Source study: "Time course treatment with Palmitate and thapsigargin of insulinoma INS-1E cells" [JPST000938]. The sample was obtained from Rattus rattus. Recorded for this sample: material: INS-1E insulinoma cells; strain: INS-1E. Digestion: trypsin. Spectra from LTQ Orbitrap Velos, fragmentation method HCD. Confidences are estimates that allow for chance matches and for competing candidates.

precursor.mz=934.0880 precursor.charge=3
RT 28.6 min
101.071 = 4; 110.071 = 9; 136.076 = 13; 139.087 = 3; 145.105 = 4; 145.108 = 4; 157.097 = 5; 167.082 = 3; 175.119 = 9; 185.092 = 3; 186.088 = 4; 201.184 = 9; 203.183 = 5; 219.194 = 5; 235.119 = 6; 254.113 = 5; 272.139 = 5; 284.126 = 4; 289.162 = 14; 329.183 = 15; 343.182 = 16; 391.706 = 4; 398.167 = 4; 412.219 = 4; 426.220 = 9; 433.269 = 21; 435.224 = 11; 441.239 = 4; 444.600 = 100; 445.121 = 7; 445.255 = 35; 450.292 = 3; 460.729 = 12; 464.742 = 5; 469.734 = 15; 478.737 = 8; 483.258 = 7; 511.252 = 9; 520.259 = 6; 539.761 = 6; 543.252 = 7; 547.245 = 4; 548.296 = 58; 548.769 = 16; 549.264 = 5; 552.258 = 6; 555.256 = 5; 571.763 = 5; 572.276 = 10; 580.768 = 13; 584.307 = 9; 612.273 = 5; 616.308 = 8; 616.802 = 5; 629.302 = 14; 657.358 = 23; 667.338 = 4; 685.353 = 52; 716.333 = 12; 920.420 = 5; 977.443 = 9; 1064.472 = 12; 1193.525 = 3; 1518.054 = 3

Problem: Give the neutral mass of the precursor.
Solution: 2799.242 Da, calculated as (m/z − 1.00728) × 3.

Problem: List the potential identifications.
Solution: (+304.21)-QDHPSSM(+15.99)GVYGQESGGFSGPGENR (confidence 99%)

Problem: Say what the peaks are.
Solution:
* 175.119 = y1
* 289.162 = y2
* 572.276 = y5
* 629.302 = y6
* 716.333 = y7
* 920.420 = y9
* 977.443 = y10
* 1064.472 = y11
* 1193.525 = y12
* 433.269 = b1
* 548.296 = b2
* 685.353 = b3
* 343.182 = b3²⁺
* 391.706 = b4²⁺
* 435.224 = b5²⁺
* 478.737 = b6²⁺
* 552.258 = b7²⁺
* 580.768 = b8²⁺
* 272.139 = y2-NH3
* 555.256 = y5-NH3
* 612.273 = y6-NH3
* 667.338 = b3-H2O
* 426.220 = b5-H2O²⁺
* 469.734 = b6-H2O²⁺
* 543.252 = b7-H2O²⁺
* 571.763 = b8-H2O²⁺
* 657.358 = a3
* 157.097 = internal-GV
* 167.082 = internal-PS-H2O
* 185.092 = internal-PS
* 186.088 = internal-GQ
* 235.119 = internal-HP
* 284.126 = internal-PGE
* 398.167 = internal-PGEN
* 101.071 = Imm-Q
* 110.071 = Imm-H
* 136.076 = Imm-Y